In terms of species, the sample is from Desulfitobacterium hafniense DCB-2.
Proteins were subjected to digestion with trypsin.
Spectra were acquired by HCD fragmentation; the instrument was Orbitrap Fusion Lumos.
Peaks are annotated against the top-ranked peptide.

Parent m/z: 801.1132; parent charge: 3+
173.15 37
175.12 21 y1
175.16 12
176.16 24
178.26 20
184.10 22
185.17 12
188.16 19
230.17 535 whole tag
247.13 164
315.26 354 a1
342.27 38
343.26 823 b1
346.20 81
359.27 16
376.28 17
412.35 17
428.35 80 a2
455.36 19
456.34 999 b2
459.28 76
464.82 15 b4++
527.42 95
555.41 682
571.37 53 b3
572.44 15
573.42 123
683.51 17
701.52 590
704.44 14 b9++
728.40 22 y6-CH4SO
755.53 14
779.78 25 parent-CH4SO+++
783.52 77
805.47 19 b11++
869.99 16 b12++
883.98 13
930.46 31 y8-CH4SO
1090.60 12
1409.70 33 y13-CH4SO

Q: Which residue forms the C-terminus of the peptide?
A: R (arginine).

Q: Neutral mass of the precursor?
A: 2400.318 Da, i.e. (m/z − 1.00728) × 3.

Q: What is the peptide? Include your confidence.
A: (tmt)-ILDK(tmt)PGPLDSDEVEM(ox)IR [0.99]

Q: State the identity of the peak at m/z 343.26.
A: m/z 343.26, ion b1, the first residue (I), charge 1+.